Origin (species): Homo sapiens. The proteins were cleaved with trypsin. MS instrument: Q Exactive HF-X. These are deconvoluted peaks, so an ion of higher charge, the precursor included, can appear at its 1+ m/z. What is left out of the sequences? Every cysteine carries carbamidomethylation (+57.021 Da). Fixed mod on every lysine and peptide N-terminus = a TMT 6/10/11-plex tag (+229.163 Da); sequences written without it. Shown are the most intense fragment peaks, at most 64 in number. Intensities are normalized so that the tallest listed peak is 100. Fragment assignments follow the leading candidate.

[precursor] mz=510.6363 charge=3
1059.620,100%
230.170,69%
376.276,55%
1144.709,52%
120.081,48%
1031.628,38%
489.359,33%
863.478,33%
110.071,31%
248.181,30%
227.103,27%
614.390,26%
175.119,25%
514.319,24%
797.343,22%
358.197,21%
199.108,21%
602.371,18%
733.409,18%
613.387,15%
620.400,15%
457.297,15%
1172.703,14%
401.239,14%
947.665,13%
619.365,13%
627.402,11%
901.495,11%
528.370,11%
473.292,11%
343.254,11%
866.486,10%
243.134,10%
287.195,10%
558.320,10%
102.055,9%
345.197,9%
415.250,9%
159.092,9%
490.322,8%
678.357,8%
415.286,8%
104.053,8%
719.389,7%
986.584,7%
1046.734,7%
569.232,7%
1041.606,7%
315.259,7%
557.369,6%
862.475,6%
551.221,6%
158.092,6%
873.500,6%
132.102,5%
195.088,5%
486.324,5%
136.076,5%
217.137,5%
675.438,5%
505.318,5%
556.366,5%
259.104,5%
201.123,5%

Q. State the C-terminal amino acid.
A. Residue: leucine or isoleucine (L/I).

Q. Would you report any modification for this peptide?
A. No, none to report.

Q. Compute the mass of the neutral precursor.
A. The calculation (m/z − 1.00728) × 3 returns 1528.887 Da.

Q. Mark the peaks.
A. 102.06 E immonium; 132.10 y1; 230.17 intact tag; 243.13 y2-H2O; 287.20 b1; 358.20 y3; 415.25 b2; 1031.63 a6; 1041.61 b6-H2O; 1059.62 b6; 1144.71 a7; 1172.70 b7

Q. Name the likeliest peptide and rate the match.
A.
- GQTEGKIPEL - fairly high

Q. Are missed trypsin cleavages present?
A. 1 altogether: after K6.

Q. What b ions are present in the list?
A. b1, b2, b6 and b7.

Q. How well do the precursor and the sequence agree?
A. m/z (calc) = 510.6362; error = +0.3 ppm.